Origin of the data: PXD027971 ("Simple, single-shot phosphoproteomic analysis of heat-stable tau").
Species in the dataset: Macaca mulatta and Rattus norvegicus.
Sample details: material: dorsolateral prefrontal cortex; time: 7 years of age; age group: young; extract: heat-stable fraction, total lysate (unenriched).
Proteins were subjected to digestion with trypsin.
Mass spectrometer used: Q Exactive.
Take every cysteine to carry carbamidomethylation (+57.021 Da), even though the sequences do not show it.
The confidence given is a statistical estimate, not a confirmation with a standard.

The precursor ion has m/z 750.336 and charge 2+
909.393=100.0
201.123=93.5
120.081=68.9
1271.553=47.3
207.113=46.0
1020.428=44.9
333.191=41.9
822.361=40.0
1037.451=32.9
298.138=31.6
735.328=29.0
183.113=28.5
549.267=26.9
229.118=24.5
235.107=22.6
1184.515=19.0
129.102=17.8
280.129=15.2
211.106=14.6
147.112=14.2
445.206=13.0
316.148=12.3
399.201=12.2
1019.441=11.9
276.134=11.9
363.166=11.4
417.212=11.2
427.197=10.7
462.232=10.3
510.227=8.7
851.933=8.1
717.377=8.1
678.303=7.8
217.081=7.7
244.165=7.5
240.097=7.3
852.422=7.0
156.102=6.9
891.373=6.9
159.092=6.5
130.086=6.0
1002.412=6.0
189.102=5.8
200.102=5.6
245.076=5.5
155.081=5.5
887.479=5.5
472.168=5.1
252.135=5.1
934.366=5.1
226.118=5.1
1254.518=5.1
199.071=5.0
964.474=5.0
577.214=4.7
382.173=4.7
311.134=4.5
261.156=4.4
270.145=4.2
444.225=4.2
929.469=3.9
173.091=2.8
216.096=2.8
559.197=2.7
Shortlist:
1. EVSFQSSGESEWK	0.99
Modified residues: none | Elemental formula: C65H94N16O25 | Calculated mass: 1498.6576 Da | Backbone bonds with an ion: 11 of 12 | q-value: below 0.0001 | Observed mass: 1498.657 Da | Order not shown by the fragments: E1-V2
Interpreted peaks: y1 = 147.11 | y2 = 333.19 | y3 = 462.23 | y4 = 549.27 | y6 = 735.33 | y8 = 909.39 | y9 = 1037.45 | y10 = 1184.52 | y11 = 1271.55 | b2 = 229.12 | b3 = 316.15 | b6 = 678.30 | b8 = 822.36 | y1-18 = 129.10 | y1-17 = 130.09 | y3-18 = 444.23 | y9-18 = 1019.44 | y9-18^2 = 510.23 | y11-17 = 1254.52 | b2-18 = 211.11 | b3-18 = 298.14 | b4-18 = 445.21 | b10-18 = 1020.43 | a2 = 201.12 | ES-18 internal = 199.07 | SF-28 internal = 207.11 | QS internal = 216.10 | ES internal = 217.08 | SF internal = 235.11 | FQ internal = 276.13 | SFQ internal = 363.17 | Imm-F = 120.08 | Imm-W = 159.09